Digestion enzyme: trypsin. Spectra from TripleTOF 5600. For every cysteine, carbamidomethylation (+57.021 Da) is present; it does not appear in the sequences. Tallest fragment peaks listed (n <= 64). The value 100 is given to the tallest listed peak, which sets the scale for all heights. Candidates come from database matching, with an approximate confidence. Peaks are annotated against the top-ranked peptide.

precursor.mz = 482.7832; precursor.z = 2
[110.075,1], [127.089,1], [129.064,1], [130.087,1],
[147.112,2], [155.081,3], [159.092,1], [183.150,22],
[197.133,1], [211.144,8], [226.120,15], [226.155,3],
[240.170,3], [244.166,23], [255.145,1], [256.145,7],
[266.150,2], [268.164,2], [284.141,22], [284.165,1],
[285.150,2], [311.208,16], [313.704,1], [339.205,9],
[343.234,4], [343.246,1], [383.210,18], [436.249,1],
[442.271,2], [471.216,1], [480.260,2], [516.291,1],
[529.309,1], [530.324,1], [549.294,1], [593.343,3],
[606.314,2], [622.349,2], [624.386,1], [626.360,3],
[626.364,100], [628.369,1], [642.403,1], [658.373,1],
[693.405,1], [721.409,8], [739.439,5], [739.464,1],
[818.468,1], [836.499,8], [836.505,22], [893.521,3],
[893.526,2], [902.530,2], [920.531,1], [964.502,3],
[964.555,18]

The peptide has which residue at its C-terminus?
Lysine, symbol K.

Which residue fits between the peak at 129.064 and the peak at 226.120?
The peaks are 97.056 apart, matching proline (P) with residue mass 97.053.

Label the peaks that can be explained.
y5 = 626.36 | y2 = 244.17 | PW internal = 284.14 | PI-CO internal = 183.15 | y7 = 836.51 | p = 964.56 | PWV internal = 383.21 | a4 = 311.21 | b3 = 226.12 | b4 = 339.21 | PI internal = 211.14 | b7 = 721.41 | PW-CO internal = 256.15 | y6 = 739.44 | y3 = 343.23 | GP internal = 155.08 | y2-H2O = 226.16 | PIPWV internal = 593.34 | y8 = 893.53 | GPI internal = 268.16 | PWVP internal = 480.26 | y1 = 147.11 | y4 = 529.31 | y1-NH3 = 130.09 | b8 = 818.47 | imm(W) = 159.09 | b5 = 436.25 | b2 = 129.06 | a7 = 693.41

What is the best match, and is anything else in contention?
AGPIPWVPK
Conf.: 99%

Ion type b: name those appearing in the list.
b2, b3, b4, b5, b7 and b8.

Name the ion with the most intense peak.
You are looking at y5 at m/z 626.364, which corresponds to the last 5 residues (PWVPK), charge 1+.